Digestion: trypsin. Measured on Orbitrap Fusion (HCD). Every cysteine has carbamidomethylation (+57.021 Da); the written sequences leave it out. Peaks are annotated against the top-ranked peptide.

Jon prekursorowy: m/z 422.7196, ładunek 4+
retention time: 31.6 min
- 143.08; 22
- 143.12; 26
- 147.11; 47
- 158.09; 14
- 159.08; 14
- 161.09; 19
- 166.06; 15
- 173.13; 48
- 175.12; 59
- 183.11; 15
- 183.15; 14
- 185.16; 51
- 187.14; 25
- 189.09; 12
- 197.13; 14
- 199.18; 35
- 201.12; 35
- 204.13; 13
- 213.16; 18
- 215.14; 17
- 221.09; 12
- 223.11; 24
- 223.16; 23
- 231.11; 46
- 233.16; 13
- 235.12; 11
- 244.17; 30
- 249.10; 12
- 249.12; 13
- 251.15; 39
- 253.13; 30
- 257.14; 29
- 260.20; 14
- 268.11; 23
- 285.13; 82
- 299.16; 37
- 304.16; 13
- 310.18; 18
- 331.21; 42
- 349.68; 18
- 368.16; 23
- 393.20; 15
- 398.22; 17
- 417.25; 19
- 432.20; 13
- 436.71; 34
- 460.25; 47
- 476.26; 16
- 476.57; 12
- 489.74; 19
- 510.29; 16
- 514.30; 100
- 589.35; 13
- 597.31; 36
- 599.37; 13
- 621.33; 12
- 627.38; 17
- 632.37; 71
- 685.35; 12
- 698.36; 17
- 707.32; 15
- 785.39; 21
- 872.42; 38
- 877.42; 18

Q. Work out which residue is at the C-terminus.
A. Arginine, symbol R.

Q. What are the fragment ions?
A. 175.12 -> y1 +R, 331.21 -> y3 +GV, 460.25 -> y4 +E, 597.31 -> y5 +H, 299.16 -> y5++, 698.36 -> y6 +T, 349.68 -> y6++, 785.39 -> y7 +S, 393.20 -> y7++, 872.42 -> y8 +S, 436.71 -> y8++, 476.57 -> y13+++, 398.22 -> b3 +IFH, 158.09 -> y1-NH3, 685.35 -> b6-H2O, 233.16 -> a2, 368.16 -> internal THE, 432.20 -> internal FHF

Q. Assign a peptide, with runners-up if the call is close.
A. IFHFGTLSSTHEGVR (confident, 99%)

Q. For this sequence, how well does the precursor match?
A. The expected m/z is 422.7192, making the error +0.9 ppm.

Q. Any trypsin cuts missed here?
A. Count: 0.

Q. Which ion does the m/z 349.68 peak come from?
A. m/z 349.68 is labelled y6++, which refers to the last 6 residues (THEGVR), charge 2+.